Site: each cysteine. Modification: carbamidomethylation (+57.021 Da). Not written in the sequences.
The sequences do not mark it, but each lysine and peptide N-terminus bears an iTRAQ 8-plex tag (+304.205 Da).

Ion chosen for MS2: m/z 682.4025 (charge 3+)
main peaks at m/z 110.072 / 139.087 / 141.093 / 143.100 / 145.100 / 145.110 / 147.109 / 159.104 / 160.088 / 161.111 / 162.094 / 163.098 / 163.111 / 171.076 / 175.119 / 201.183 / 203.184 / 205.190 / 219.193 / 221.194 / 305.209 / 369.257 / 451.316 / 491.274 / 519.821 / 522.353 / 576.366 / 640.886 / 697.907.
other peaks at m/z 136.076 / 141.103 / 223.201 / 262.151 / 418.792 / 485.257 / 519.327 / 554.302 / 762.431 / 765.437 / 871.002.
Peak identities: 305.209 is cleaved tag, 369.257 is b(1)++, 418.792 is b(2)++, 451.316 is y(1), 519.821 is b(4)++, 522.353 is y(2), 576.366 is b(5)++, 640.886 is b(6)++, 697.907 is b(7)++, 762.431 is b(8)++, 765.437 is y(4)
What it could be:
* KVSDLENEAK (99%)
Mods: only the fixed ones | Molecular formula: C68[13C]21H153N22[15N]3O28 | Theoretical neutral mass: 2044.1932 Da | Error: -3.7 ppm | Explained intensity: 24% | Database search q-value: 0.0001 | Source protein: Laminin subunit gamma-1 (LAMC1, P11047) | Residues: 1557-1566 | Species: Homo sapiens

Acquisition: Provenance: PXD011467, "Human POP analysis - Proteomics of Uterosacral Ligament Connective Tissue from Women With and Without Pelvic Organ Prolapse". This one is from Homo sapiens. The sample: material: uterosacral ligament connective tissue. Proteins were cut into peptides with trypsin. Data were collected on Q Exactive.